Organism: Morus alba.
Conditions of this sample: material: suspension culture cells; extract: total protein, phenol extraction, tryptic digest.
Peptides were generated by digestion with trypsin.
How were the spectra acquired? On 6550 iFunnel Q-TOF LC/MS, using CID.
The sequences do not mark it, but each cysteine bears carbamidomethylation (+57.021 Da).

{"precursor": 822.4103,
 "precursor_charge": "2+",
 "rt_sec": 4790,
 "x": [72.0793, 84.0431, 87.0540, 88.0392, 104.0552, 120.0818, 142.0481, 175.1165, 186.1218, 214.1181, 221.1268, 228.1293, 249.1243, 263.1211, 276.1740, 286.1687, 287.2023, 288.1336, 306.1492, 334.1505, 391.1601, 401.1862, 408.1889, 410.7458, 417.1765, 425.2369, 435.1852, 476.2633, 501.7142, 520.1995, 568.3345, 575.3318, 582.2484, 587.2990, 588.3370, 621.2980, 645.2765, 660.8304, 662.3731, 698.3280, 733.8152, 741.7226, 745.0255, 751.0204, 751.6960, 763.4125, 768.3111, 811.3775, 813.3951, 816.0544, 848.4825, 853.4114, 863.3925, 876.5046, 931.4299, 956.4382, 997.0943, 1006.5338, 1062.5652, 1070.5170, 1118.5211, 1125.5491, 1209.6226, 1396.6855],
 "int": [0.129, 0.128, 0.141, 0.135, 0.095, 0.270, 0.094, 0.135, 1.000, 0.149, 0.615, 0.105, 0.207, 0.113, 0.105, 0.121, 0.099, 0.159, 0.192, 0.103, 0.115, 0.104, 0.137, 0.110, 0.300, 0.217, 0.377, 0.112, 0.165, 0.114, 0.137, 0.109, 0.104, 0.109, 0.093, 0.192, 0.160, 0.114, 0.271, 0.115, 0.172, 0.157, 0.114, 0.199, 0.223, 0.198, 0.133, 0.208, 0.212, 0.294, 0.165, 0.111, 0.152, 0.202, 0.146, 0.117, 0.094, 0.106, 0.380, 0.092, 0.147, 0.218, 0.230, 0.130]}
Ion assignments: 175.1165 y1 +R, 476.2633 y4 +AVM, 575.3318 y5 +V, 662.3731 y6 +S, 763.4125 y7 +T, 876.5046 y8 +L, 1062.5652 y10 +GE, 1209.6226 y11 +F, 249.1243 b2 +TF, 306.1492 b3 +G, 435.1852 b4 +E, 582.2484 b5 +F, 768.3111 b7 +GE, 660.8304 y12-H2O++, 288.1336 b3-H2O, 417.1765 b4-H2O, 863.3925 b8-H2O, 221.1268 a2, 813.3951 parent-H2O++, 391.1601 int(GEFG), 72.0793 immonium V, 84.0431 immonium E-H2O, 104.0552 immonium M, 120.0818 immonium F
Likeliest peptide: TFGEFGELTSVAVMR
Assignment confidence: confident, 99%
Mods: none; Monoisotopic mass: 1642.8025 Da; Share of listed intensity explained: 43%; Bonds covered: 10 of 14; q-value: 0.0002; Source protein: Polyadenylate-binding protein (L484_027495, W9RY32); Location: 228-242; Residues whose order the peaks leave open: T1-F2, G6-E7, A12-M14